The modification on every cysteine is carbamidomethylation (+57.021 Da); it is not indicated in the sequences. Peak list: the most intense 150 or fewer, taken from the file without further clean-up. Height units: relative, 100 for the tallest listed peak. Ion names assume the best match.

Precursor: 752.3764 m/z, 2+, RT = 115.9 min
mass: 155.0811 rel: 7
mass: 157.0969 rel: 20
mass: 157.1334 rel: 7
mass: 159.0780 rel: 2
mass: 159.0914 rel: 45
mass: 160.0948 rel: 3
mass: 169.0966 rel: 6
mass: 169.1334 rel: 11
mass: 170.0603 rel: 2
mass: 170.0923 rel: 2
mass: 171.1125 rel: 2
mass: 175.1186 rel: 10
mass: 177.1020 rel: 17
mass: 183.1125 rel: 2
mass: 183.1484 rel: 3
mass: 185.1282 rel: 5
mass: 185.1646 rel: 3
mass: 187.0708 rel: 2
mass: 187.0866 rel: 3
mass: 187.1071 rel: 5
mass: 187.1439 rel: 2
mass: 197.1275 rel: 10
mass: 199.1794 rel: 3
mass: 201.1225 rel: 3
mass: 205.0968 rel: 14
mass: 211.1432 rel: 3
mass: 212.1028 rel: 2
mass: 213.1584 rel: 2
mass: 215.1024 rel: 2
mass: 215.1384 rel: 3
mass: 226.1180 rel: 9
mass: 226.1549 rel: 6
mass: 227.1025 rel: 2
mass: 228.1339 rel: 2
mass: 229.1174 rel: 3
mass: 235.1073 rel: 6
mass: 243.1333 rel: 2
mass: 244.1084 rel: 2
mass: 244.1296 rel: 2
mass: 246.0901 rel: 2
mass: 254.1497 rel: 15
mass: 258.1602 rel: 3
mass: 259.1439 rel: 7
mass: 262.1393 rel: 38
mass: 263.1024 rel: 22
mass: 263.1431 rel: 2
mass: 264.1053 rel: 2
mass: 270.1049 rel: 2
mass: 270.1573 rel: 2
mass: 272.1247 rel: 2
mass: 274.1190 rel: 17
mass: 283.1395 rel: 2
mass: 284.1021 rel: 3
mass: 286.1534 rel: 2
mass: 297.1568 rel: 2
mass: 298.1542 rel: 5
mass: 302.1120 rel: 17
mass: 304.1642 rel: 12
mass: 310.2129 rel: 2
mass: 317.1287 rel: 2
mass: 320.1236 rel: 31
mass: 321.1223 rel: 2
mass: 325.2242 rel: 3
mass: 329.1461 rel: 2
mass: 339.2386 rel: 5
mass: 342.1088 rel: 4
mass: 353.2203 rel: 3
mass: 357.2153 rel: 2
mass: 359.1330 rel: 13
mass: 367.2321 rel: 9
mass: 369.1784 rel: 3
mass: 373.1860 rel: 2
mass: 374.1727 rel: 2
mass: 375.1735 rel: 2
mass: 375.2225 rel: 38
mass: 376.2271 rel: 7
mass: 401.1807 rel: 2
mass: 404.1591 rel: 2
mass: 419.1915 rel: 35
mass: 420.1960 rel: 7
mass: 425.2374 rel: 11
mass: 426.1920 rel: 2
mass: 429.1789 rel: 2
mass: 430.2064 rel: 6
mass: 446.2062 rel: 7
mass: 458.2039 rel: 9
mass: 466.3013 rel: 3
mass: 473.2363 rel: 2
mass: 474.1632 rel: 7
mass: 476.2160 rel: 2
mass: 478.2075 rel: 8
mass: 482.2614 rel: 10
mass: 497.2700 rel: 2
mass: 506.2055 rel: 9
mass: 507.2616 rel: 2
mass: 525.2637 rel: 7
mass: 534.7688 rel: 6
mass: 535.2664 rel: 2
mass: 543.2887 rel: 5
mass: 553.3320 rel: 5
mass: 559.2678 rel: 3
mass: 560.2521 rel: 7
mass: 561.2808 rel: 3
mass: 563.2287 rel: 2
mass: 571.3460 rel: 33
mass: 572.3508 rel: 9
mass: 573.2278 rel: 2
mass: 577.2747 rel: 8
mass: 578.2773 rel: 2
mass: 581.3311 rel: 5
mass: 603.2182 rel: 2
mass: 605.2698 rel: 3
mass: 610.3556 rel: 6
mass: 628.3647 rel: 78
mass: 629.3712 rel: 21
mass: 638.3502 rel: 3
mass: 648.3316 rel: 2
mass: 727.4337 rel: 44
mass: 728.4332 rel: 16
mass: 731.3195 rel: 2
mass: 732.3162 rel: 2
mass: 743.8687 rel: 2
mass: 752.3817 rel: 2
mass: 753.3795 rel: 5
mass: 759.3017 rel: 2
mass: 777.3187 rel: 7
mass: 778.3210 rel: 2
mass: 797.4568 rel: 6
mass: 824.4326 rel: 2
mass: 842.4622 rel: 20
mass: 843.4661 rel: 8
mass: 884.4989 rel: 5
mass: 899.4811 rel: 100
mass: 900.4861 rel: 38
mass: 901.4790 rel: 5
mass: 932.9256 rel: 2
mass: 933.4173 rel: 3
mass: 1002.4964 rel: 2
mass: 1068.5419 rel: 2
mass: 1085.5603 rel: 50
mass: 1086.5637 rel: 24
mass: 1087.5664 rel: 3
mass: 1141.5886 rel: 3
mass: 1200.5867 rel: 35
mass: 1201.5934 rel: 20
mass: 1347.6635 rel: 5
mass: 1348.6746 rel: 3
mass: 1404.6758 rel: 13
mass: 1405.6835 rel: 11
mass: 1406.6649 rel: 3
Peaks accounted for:
m/z 262.1393: y2 +DK
m/z 375.2225: y3 +L
m/z 571.3460: y5 +PV
m/z 628.3647: y6 +G
m/z 727.4337: y7 +V
m/z 842.4622: y8 +D
m/z 899.4811: y9 +G
m/z 1085.5603: y10 +W
m/z 543.2887: y10++
m/z 1200.5867: y11 +D
m/z 1347.6635: y12 +F
m/z 1404.6758: y13 +G
m/z 157.0969: b2 +VG
m/z 304.1642: b3 +F
m/z 419.1915: b4 +D
m/z 605.2698: b5 +W
m/z 777.3187: b7 +GD
m/z 244.1296: y2-H2O
m/z 357.2153: y3-H2O
m/z 553.3320: y5-H2O
m/z 610.3556: y6-H2O
m/z 1068.5419: y10-NH3
m/z 534.7688: y10-NH3++
m/z 286.1534: b3-H2O
m/z 401.1807: b4-H2O
m/z 759.3017: b7-H2O
m/z 577.2747: a5
m/z 743.8687: prec-NH3++
m/z 155.0811: int. GP
m/z 169.1334: int. PV-CO
m/z 177.1020: int. GF-CO
m/z 185.1646: int. VL-CO
m/z 187.1071: int. DV-CO
m/z 197.1275: int. PV
m/z 201.1225: int. LD-CO
m/z 205.0968: int. GF
m/z 213.1584: int. VL
m/z 215.1024: int. DV
m/z 229.1174: int. LD
m/z 235.1073: int. FD-CO
m/z 244.1084: int. WG
m/z 254.1497: int. VGP
m/z 263.1024: int. FD
m/z 272.1247: int. GDV
m/z 274.1190: int. DW-CO
m/z 302.1120: int. DW
m/z 310.2129: int. PVL
m/z 320.1236: int. GFD
m/z 329.1461: int. GDVG
m/z 353.2203: int. VGPV
m/z 359.1330: int. DWG
m/z 367.2321: int. GPVL
m/z 369.1784: int. DVGP
m/z 425.2374: int. PVLD
m/z 458.2039: int. WGDV
m/z 474.1632: int. DWGD
m/z 506.2055: int. GFDW
m/z 159.0914: immonium W
m/z 160.0948: immonium W isotope
m/z 263.1431: y2 isotope
m/z 264.1053: int. FD isotope
m/z 376.2271: y3 isotope
m/z 420.1960: b4 isotope
m/z 535.2664: y10-NH3++ isotope
m/z 572.3508: y5 isotope
m/z 578.2773: a5 isotope
m/z 629.3712: y6 isotope
m/z 728.4332: y7 isotope
m/z 778.3210: b7 isotope
m/z 843.4661: y8 isotope
m/z 900.4861: y9 isotope
m/z 1086.5637: y10 isotope
m/z 1087.5664: y10 2nd isotope
m/z 1201.5934: y11 isotope
m/z 1348.6746: y12 isotope
m/z 1405.6835: y13 isotope
Peptide: VGFDWGDVGPVLDK, confident
Elemental formula: C70H102N16O21
Error: -1.5 ppm
Protein: Nucleoside triphosphate pyrophosphohydrolase (SPO2469, Q5LQL9)
Residues: 166-179
Species: Ruegeria pomeroyi

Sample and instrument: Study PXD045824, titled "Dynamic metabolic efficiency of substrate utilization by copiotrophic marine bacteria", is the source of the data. The study's record names Alteromonas macleodii and Ruegeria pomeroyi DSS-3. Recorded for this sample: strain: DSS-3; material: cells; medium: acetate. Protease for the digest: trypsin. MS used: Orbitrap Fusion.